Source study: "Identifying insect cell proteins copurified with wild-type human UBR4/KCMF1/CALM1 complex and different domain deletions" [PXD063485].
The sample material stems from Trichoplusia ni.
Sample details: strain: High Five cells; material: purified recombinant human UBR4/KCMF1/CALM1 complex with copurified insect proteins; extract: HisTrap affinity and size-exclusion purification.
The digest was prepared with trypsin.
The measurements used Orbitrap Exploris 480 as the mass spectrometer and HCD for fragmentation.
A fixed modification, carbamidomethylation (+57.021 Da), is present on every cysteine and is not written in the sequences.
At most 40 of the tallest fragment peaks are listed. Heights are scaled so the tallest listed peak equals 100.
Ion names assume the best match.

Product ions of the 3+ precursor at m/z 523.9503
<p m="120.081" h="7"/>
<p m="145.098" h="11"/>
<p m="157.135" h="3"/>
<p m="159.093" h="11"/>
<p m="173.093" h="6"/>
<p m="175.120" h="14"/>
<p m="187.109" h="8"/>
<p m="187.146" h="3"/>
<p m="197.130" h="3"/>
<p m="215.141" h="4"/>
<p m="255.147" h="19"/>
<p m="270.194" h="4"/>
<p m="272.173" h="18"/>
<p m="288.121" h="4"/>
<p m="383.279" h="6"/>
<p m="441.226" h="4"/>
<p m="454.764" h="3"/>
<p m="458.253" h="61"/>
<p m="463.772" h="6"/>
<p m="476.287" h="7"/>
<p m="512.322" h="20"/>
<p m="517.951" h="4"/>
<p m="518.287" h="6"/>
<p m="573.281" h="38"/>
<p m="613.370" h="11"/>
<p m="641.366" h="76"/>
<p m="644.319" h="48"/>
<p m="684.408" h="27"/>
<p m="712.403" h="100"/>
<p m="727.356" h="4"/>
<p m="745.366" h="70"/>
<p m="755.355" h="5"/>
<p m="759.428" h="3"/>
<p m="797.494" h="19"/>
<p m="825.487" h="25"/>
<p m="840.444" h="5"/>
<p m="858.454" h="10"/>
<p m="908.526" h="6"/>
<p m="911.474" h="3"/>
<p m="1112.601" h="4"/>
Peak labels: 175.120 = y1 +R, 272.173 = y2 +P, 458.253 = y3 +W, 573.281 = y4 +D, 644.319 = y5 +A, 745.366 = y6 +T, 858.454 = y7 +L, 270.194 = b2 +RL, 383.279 = b3 +L, 512.322 = b4 +E, 641.366 = b5 +E, 712.403 = b6 +A, 825.487 = b7 +L, 463.772 = b8^2+ +T, 1112.601 = b10 +AD, 255.147 = y2-17, 441.226 = y3-17, 727.356 = y6-18, 840.444 = y7-18, 911.474 = y8-18, 908.526 = b8-18, 454.764 = b8-18^2+, 613.370 = a5, 684.408 = a6, 797.494 = a7, 517.951 = prec-18^3+, 145.098 = internal TA-28, 173.093 = internal TA, 187.146 = internal LT-28, 197.130 = internal LT-18, 215.141 = internal LT, 288.121 = internal TAD, 159.093 = imm. W, 518.287 = prec-18^3+ isotope
Interpretation: RLLEEALTADWPR [0.99]
Modifications: none; Matched intensity: 95%; Bond coverage: 11 of 12; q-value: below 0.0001; Protein: Ankyrin repeat domain-containing protein 17 isoform X1 (LOC113496677, A0A7E5VUF2); Position in protein: 1064-1076